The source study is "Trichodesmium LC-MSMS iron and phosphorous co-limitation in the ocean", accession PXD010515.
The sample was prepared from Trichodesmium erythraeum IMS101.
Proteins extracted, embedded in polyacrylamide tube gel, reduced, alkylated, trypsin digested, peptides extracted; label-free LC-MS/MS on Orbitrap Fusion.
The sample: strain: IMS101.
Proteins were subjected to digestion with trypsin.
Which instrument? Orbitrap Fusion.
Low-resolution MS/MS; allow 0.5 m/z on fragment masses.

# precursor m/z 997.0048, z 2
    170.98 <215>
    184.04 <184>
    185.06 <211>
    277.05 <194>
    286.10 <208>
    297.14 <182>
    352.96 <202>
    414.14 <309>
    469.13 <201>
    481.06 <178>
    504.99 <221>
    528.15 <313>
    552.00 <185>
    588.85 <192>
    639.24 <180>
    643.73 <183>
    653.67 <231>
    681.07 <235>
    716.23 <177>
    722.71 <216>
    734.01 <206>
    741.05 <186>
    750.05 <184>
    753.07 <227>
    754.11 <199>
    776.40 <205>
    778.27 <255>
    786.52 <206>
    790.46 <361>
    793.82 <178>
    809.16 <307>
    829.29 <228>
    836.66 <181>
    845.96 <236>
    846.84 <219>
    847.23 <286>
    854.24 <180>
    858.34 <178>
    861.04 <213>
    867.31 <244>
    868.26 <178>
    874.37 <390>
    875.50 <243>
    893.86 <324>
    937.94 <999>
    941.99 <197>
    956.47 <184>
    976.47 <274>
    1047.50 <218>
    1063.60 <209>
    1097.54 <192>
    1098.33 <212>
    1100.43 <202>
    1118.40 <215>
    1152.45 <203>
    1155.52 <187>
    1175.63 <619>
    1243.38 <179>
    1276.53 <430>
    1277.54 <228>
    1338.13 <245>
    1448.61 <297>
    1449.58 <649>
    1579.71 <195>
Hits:
1. TALQMGDTGAATVLQTSATR (prob. 0.99)
Elemental formula: C81H141N25O31S
Cleavages seen: 8 of 19
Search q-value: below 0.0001
From protein: von Willebrand factor, type A (Tery_1244, Q116I2)
Position in protein: 369-388
Species: Trichodesmium erythraeum
Residues the ladder does not order: T1-L3, G6-D7, G9-A10, T12-V13, L14-R20
Peak annotations:
286.10 → b3
414.14 → b4
528.15 → b5-17
776.40 → y7
790.46 → y16^2+
847.23 → a9
858.34 → b9-17
976.47 → y9
1047.50 → y10
1100.43 → b12-18
1118.40 → b12 or y11
1175.63 → y12
1276.53 → y13
1277.54 → y13 isotope
1448.61 → y15
1579.71 → y16